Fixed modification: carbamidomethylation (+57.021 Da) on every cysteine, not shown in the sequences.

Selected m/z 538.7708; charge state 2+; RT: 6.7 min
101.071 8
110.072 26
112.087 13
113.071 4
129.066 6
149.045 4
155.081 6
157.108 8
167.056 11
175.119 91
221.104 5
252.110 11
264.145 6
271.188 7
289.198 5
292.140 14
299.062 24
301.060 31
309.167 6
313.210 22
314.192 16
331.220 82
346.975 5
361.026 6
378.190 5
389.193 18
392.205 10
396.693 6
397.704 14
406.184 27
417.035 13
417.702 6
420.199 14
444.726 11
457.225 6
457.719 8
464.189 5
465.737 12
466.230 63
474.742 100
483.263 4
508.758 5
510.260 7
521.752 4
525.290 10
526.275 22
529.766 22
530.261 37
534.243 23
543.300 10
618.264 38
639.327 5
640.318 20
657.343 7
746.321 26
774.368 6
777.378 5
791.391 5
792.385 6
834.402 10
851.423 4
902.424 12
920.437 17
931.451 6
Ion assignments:
a_2: 101.07
Imm-H: 110.07
Imm-R-NH3: 112.09
b_2: 129.07
internal PG: 155.08
y_1-H2O: 157.11
y_1: 175.12
internal HN: 252.11
internal PGH: 292.14
y_2-H2O: 313.21
y_2-NH3: 314.19
y_2: 331.22
y_6-NH3++: 389.19
a_5: 392.21
y_6++: 397.70
internal PGHN: 406.18
y_7-NH3++: 417.70
b_5: 420.20
internal HNPD: 464.19
y_8-H2O++: 465.74
y_8-NH3++: 466.23
y_8++: 474.74
y_9++: 510.26
y_4-H2O: 525.29
y_4-NH3: 526.28
prec-H2O++: 529.77
prec-NH3++: 530.26
b_6: 534.24
y_4: 543.30
internal PGHNPD: 618.26
y_5-H2O: 639.33
y_5-NH3: 640.32
y_5: 657.34
b_8: 746.32
y_6-NH3: 777.38
y_7-NH3: 834.40
y_7: 851.42
b_9: 902.42
y_8-NH3: 931.45
Candidates:
- GAPGHNPDRR: 0.99
Modifications: none; Molecular formula: C43H69N19O14; Error: -0.1 ppm; Backbone bonds with an ion: 8 of 9; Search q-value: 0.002; Source protein: Rho GTPase-activating protein 36 (ARHGAP36, Q6ZRI8); Precursor neutral mass: 1075.527 Da

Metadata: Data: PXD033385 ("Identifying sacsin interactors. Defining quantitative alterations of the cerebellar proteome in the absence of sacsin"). Species in the dataset: Homo sapiens and Mus musculus. Experimental condition: strain: SH-SY5Y; material: SH-SY5Y cells differentiated into neurons; genotype: SACS knockout; treatment: anti-sacsin immunoprecipitation; extract: sacsin immunoprecipitation eluate; method: Q Exactive HF. enzyme=trypsin. Fragmented by HCD.